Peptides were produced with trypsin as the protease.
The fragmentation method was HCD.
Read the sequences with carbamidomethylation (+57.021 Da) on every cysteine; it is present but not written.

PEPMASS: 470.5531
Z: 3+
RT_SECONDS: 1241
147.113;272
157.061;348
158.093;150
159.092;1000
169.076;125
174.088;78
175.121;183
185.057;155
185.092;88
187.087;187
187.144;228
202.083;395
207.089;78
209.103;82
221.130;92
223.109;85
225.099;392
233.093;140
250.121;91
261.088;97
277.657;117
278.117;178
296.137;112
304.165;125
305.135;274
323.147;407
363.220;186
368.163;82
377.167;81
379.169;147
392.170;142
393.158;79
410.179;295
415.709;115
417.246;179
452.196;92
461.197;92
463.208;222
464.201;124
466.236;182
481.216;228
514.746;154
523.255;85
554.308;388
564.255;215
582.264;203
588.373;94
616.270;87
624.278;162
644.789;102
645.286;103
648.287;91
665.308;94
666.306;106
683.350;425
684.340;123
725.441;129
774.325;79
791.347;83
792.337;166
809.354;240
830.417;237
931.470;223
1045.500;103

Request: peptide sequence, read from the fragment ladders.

Charge 3+ and m/z 470.5531 put the neutral mass of the precursor at 1408.637 Da.

Beginning at water plus a proton (19.018), read the y ions from the C-terminus:
y1 175.121: +156.103 = R
y2 304.165: +129.044 = E
y3 417.246: +113.081 = L/I
y4 554.308: +137.062 = H
y5 683.350: +129.042 = E
y6 830.417: +147.067 = F
y7 931.470: +101.053 = T
y8 1045.500: +114.030 = N
Remaining mass between the last y ion and MH+: 364.14 = residues not identified by this step

That gives [gap 364.14]NTFEHLER; these steps do not settle the rest. Any L could be I.

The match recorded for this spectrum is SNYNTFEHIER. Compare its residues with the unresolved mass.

364.14: SNY, 364.138 by calculation
Its calculated mass is 1408.637 Da, and the precursor gives 1408.637.

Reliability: 0.99
Fragment ions:
683.35,y5
202.08,b2
554.31,y4
830.42,y6
931.47,y7
175.12,y1
466.24,y7²⁺
417.25,y3
185.06,b2-NH3
514.75,y8-NH3²⁺
158.09,y1-NH3
304.17,y2
277.66,y4²⁺
415.71,y6²⁺
1045.50,y8
523.26,y8²⁺
174.09,a2